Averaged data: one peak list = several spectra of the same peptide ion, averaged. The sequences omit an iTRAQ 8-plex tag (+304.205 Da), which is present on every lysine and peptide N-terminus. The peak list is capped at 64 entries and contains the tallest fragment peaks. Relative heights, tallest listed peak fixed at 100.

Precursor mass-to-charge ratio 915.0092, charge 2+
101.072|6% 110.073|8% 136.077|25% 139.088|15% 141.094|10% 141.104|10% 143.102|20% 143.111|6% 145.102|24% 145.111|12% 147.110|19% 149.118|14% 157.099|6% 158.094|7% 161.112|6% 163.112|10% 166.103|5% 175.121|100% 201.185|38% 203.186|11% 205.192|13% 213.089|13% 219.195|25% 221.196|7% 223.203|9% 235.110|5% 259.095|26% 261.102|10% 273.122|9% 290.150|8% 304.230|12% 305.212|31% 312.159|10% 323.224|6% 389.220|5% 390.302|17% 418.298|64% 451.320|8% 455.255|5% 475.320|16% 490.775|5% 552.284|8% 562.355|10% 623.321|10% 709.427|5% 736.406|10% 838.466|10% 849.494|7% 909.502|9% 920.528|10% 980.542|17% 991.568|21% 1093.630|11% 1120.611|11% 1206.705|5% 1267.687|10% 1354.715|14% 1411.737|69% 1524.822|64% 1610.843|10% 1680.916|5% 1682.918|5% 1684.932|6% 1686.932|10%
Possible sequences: {"IGSFEAALLAYVDR": "99%"}
Mods: only the fixed ones
Monoisotopic mass: 1828.0038 Da
Intensity explained: 53%
From protein: ATP synthase subunit alpha (atpA, P0ABB0)
Protein's organism: Escherichia coli
Stretches of unproven order: none
Matched peaks: 136.077 Y immonium; 158.094 y1-NH3; 175.121 y1; 235.110 internal SF; 273.122 y2-NH3; 290.150 y2; 305.212 cleaved tag; 389.220 y3; 390.302 a1; 418.298 b1; 475.320 b2; 552.284 y4; 562.355 b3; 623.321 y5; 709.427 b4; 736.406 y6; 838.466 b5; 849.494 y7; 909.502 b6; 920.528 y8; 980.542 b7; 991.568 y9; 1093.630 b8; 1120.611 y10; 1206.705 b9; 1267.687 y11; 1354.715 y12; 1411.737 y13

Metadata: The sample derives from Escherichia coli. Frag. method: HCD.